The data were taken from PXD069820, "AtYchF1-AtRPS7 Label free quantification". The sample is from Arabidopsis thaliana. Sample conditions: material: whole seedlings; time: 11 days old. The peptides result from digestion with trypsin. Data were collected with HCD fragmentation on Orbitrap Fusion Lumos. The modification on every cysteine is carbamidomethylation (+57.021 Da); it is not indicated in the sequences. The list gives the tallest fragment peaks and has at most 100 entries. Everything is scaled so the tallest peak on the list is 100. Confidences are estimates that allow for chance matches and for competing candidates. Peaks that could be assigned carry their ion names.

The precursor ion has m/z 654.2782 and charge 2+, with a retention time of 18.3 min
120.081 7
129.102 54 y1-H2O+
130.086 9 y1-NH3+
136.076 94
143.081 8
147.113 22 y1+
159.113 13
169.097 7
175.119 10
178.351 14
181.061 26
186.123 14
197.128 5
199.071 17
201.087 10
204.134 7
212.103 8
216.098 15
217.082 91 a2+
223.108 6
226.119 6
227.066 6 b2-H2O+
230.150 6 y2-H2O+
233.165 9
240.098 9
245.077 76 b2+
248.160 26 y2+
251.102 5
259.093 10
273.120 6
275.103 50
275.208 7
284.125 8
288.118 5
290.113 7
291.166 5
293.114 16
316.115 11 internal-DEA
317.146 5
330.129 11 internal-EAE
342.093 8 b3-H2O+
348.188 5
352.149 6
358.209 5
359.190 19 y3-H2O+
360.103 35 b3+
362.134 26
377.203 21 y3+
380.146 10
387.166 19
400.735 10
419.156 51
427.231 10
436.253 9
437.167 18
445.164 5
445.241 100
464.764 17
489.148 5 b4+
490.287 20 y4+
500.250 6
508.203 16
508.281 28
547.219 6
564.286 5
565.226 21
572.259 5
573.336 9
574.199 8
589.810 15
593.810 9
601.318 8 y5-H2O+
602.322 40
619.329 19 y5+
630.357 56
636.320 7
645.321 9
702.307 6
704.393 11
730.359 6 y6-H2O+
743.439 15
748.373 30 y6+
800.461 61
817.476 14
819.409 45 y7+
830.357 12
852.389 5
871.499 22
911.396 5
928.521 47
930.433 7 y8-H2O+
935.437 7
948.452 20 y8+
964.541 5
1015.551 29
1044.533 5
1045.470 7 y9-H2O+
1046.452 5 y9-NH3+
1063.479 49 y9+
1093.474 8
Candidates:
  DEDEAEEIETK: high, 99%
Mods: none | Formula: C52H82N12O27 | Calculated monoisotopic mass: 1306.5412 Da | Share of listed intensity explained: 34% | Backbone bonds with an ion: 9 of 10 | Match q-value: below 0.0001 | From protein: Metacaspase-4 (AMC4, O64517) | Position in protein: 200-210 | Organism: Arabidopsis thaliana | Measured neutral mass: 1306.542 Da